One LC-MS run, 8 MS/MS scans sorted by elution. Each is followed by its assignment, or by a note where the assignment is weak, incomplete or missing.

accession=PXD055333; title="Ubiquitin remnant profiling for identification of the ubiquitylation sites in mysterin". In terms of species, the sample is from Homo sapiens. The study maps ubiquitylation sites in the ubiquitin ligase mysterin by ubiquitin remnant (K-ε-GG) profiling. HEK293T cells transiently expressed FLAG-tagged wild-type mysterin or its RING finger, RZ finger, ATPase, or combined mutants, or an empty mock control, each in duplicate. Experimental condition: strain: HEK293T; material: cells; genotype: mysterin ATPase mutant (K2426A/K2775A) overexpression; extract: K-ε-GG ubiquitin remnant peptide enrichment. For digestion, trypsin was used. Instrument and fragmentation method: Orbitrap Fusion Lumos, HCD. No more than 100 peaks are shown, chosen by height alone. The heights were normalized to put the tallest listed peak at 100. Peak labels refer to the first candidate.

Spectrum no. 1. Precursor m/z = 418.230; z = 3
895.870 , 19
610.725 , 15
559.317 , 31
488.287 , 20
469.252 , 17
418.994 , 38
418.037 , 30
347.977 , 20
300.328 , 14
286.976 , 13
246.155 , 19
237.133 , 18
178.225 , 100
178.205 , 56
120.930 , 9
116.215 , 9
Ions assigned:
- 246.16: y2 +AR
- 488.29: y4 +IE
- 559.32: y5 +A
- 237.13: b2 +HV
Likeliest peptide: HVQSK(gg)AIEAR [strong, 90%]
Matched intensity: 21%
Bonds covered: 4 of 9
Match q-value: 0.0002

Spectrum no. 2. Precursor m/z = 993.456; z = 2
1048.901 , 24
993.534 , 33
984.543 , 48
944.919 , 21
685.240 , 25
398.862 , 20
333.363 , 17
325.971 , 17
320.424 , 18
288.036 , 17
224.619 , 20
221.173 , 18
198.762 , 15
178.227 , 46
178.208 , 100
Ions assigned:
- 984.54: y8
- 685.24: b7
Likeliest peptide: (pyro)-QSGDGQESTEPVENK(gg)VGK [weak, 55%]; or (pyro)-QSGDGQESTEPVENKVGK(gg) [very weak, 5%]
Same sequence; the site is what is uncertain.

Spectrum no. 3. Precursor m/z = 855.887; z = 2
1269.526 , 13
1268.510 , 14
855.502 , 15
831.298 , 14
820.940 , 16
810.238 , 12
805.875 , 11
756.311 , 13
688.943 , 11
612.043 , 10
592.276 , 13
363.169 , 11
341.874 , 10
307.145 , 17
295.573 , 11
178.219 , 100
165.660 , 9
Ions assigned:
- 307.15: y2 +C(cam)K
- 592.28: y5 +GLD
- 1268.51: y11
Likeliest peptide: ISK(gg)DMEDSVGLDC(cam)K [weak, 60%]

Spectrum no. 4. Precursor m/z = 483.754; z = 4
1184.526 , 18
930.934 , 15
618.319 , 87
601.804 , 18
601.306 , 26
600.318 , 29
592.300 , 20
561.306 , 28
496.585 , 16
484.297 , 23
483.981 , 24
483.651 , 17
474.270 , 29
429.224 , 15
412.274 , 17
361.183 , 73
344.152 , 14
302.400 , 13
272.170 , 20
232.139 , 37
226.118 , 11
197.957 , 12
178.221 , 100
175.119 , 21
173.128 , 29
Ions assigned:
- 175.12: y1 +R
- 232.14: y2 +G
- 361.18: y3 +E
- 474.27: y4 +I
- 561.31: y5 +S
- 618.32: y6 +G
- 601.31: b10++
- 344.15: y3-NH3
- 600.32: y6-H2O
- 226.12: b2-H2O
- 592.30: b10-H2O++
- 601.80: b10++ iso1
Likeliest peptide: DKQNK(gg)PTGFALGSIEGR [moderate, 65%]; or DK(gg)QNKPTGFALGSIEGR [very weak, 25%]
Same sequence; the site is what is uncertain.

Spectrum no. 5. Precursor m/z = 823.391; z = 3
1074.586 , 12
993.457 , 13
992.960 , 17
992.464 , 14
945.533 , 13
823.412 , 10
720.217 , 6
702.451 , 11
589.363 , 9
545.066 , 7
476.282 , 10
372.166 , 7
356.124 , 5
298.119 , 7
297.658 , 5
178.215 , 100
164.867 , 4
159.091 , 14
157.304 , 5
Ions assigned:
- 476.28: y3 +SK(gg)K
- 589.36: y4 +I
- 702.45: y5 +L
- 945.53: y8 +DGA
- 1074.59: y9 +E
- 992.46: y16++
- 372.17: b3 +WQG
- 298.12: b2-NH3
- 159.09: immonium W
- 992.96: y16++ iso1
- 993.46: y16++ iso2
Likeliest peptide: WQGLPYSEC(cam)SWEDGALISK(gg)K [strong, 90%]
Matched intensity: 47%
Bonds covered: 7 of 19
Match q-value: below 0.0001

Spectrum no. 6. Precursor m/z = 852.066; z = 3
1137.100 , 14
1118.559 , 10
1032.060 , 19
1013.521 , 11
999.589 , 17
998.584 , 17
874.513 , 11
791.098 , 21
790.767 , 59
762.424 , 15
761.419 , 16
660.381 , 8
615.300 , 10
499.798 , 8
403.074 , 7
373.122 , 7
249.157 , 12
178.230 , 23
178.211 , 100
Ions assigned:
- 660.38: y5
- 761.42: y6 +T
- 874.51: y7 +L
- 249.16: a2
- 762.42: y6 iso1
Likeliest peptide: YLDGMDSDFTSM(ox)TSLLTGSVK(gg)R [weak, 40%]; or YLDGM(ox)DSDFTSMTSLLTGSVK(gg)R [very weak, 20%]
Same sequence; the site is what is uncertain.

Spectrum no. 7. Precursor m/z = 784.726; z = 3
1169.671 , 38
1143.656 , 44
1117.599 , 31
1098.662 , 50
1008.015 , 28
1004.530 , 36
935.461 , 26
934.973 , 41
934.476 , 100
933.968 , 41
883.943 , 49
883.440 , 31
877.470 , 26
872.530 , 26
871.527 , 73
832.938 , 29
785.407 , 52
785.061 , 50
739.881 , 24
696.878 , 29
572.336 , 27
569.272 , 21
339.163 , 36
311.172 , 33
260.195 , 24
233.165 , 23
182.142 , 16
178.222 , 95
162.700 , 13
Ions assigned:
- 1004.53: y8
- 1117.60: y9 +L
- 739.88: y12++ +SHH
- 832.94: y13++ +W
- 883.44: y14++ +T
- 933.97: y15++ +T
- 339.16: b3 +(pyro)-QNL
- 569.27: b5-H2O
- 311.17: a3
- 883.94: y14++ iso1
Likeliest peptide: (pyro)-QNLFTTWSHHLQQANIQFR [strong, 90%]
Matched intensity: 30%
Bonds covered: 7 of 18
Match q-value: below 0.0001

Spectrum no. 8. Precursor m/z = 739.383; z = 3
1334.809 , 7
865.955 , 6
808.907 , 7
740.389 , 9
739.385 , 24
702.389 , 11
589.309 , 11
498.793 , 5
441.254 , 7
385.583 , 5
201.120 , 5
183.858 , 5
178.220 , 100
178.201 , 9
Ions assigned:
- 589.31: y4
- 702.39: y5 +I
- 808.91: y14++
- 739.39: parent+++
Likeliest peptide: EPFLLSGGDDGALK(gg)IWDLR [weak, 60%]